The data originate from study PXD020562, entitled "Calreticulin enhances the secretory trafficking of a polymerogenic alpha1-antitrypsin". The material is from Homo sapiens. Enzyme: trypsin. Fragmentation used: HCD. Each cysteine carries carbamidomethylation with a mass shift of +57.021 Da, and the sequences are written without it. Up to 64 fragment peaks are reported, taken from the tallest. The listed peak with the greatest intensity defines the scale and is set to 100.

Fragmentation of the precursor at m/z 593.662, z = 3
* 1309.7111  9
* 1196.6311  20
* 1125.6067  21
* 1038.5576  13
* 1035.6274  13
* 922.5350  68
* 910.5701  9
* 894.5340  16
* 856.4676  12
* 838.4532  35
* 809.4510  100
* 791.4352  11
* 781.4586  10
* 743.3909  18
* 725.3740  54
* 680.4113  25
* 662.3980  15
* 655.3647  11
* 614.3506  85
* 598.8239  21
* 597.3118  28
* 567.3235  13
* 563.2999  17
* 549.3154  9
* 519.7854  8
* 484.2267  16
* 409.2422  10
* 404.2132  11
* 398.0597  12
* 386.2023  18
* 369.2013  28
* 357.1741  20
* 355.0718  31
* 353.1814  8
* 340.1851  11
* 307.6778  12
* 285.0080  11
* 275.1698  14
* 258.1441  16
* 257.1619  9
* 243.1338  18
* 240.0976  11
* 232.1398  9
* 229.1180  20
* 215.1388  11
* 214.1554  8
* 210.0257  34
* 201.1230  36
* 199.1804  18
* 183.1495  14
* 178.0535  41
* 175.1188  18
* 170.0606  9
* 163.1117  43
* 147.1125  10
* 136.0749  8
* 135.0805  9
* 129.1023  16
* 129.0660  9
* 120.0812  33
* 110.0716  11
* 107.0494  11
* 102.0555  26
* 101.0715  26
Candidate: VEQLLASSLLQLDHGR
Confidence in the match: secure
Chemical formula: C77H131N23O25
Monoisotopic mass: 1777.9686 Da
Share of listed intensity explained: 34%
Backbone bonds with an ion: 13 of 15
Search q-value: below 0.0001
Protein: Rho GTPase-activating protein 5 (ARHGAP5, Q13017)
Protein's organism: Homo sapiens
Measured neutral mass: 1777.964 Da
Peak annotations: imm Q (101.0715), imm E (102.0555), imm H (110.0716), y1 (175.1188), a2 (201.1230), b2 (229.1180), y2 (232.1398), b3 (357.1741), y3 (369.2013), y4 (484.2267), y9 2+ (519.7854), y10 2+ (563.2999), y5 (597.3118), y11 2+ (598.8239), y12 2+ (655.3647), y6 (725.3740), y7 (838.4532), y9 (1038.5576), y10 (1125.6067), y11 (1196.6311), y12 (1309.7111)